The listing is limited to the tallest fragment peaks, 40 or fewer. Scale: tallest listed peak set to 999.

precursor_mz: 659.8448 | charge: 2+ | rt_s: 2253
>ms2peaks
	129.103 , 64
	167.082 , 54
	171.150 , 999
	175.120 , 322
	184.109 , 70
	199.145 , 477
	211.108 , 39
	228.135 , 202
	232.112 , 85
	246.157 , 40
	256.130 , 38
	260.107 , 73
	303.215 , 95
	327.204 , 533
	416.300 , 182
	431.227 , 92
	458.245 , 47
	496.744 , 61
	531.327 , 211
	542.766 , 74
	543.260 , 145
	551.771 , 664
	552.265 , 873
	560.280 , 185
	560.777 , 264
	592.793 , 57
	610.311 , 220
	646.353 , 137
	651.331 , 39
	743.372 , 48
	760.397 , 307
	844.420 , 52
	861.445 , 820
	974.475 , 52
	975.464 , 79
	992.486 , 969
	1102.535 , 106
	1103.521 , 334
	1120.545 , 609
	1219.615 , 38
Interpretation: VVQMTNDDIKR (very strong)
Calculated monoisotopic mass: 1317.6711 Da
Cleavages seen: 10 of 10
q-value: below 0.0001
Protein's organism: Homo sapiens
Explained peaks: 175.120 [y1]; 303.215 [y2]; 416.300 [y3]; 531.327 [y4]; 646.353 [y5]; 760.397 [y6]; 861.445 [y7]; 431.227 [y7++]; 992.486 [y8]; 496.744 [y8++]; 1120.545 [y9]; 560.777 [y9++]; 1219.615 [y10]; 610.311 [y10++]; 199.145 [b2]; 327.204 [b3]; 458.245 [b4]; 743.372 [y6-NH3]; 844.420 [y7-NH3]; 974.475 [y8-H2O]; 975.464 [y8-NH3]; 1102.535 [y9-H2O]; 1103.521 [y9-NH3]; 551.771 [y9-H2O++]; 552.265 [y9-NH3++]; 171.150 [a2]; 651.331 [parent-NH3++]; 228.135 [internal VQ]; 232.112 [internal QM-CO]; 260.107 [internal QM]

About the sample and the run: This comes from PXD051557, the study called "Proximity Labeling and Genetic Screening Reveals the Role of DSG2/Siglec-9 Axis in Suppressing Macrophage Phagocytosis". The sample analysed here came from Homo sapiens. The study seeks cell-surface ligands of the immunosuppressive receptor Siglec-9 on A375 melanoma cells by APEX2 proximity labeling with a dimeric Siglec-9–APEX2–Fc bait, compared with a sialic acid-binding-deficient mutant bait, followed by streptavidin enrichment and label-free proteomics. Hits were cross-checked with CRISPR knockout screening, identifying DSG2 as a key ligand. Sample details: strain: A375 melanoma cell line; material: cells; extract: streptavidin enrichment of biotinylated proteins. Digested with trypsin. The spectra come from Q Exactive, and fragmentation was by HCD.